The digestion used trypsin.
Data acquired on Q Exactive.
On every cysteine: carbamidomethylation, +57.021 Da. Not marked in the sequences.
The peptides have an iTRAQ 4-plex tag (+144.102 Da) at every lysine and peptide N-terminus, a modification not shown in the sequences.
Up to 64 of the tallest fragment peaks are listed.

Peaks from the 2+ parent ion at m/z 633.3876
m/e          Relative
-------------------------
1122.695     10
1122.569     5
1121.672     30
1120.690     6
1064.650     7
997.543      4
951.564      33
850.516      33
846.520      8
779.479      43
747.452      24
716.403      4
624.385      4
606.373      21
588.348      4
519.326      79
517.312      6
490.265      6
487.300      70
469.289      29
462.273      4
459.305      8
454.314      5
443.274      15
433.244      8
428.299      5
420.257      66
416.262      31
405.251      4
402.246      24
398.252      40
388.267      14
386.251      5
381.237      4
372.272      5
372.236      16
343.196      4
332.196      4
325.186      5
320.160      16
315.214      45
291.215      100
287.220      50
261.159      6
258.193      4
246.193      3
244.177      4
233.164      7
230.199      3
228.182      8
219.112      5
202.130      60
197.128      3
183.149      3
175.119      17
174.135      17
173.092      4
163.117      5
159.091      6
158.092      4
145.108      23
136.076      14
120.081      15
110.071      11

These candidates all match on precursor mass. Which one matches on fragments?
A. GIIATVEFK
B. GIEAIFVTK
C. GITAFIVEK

Candidate C.

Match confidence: 99%
Peaks accounted for:
120.081,immonium F
145.108,cleaved tag
173.092,internal TA
174.135,a1
202.130,b1
219.112,internal AF
233.164,internal FI-CO
261.159,internal FI
287.220,a2
291.215,y1
315.214,b2
320.160,internal TAF
332.196,internal AFI
381.237,y5-H2O(2+)
388.267,a3
398.252,b3-H2O
402.246,y2-H2O
416.262,b3
420.257,y2
433.244,internal ITAF
459.305,a4
469.289,b4-H2O
487.300,b4
519.326,y3
624.385,p-H2O(2+)
747.452,b6
779.479,y5
846.520,b7
850.516,y6
951.564,y7
1064.650,y8